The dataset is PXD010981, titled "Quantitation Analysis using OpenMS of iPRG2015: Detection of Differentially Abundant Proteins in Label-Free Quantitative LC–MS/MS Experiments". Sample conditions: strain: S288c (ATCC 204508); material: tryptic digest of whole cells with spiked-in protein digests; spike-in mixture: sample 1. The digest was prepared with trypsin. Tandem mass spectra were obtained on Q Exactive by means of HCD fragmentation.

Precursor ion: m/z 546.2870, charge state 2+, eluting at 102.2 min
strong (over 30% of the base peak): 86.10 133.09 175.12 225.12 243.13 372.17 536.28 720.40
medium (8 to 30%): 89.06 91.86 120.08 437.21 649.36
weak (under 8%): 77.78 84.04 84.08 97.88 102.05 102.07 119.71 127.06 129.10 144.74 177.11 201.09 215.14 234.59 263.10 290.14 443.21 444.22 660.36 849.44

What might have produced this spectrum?
[Acetyl]-SLEAIVFDR, 0.99

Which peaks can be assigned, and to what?
y1 at 175.12, y2 at 290.14, y3 at 437.21, y4 at 536.28, y5 at 649.36, y6 at 720.40, y7 at 849.44, b2 at 243.13, b3 at 372.17, b4 at 443.21, b2-H2O at 225.12, a1 at 102.05, a2 at 215.14, internal EA at 201.09, internal FD at 263.10, imm. E-H2O at 84.04, imm. L/I at 86.10, imm. F at 120.08

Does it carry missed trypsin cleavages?
No missed sites.

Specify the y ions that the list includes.
y1, y2, y3, y4, y5, y6 and y7.